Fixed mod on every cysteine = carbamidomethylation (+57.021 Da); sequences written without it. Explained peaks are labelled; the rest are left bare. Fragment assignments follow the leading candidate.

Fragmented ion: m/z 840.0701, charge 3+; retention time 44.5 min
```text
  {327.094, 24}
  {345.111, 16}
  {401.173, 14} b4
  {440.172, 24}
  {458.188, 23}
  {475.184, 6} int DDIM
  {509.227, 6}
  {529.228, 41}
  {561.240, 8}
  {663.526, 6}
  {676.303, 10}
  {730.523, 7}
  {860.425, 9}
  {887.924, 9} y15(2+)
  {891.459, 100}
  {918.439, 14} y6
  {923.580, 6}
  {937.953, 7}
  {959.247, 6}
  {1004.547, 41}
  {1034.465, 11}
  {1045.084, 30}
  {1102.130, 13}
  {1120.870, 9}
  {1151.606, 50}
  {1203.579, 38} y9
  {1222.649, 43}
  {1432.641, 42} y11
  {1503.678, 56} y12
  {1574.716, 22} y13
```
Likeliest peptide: GIDDIMVSLAANDGIDW(diox)FDYKK
Conf.: less likely, 35%
Next best: nothing close
Observed mass: 2517.188 Da

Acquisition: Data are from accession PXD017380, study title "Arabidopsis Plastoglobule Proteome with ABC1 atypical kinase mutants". This sample is of Arabidopsis thaliana origin. Conditions of this sample: strain: Col-0; time: 2.5 weeks growth; medium: soil, 16 hour photoperiod. The protein sample was treated with trypsin for digestion. Measured on Q Exactive.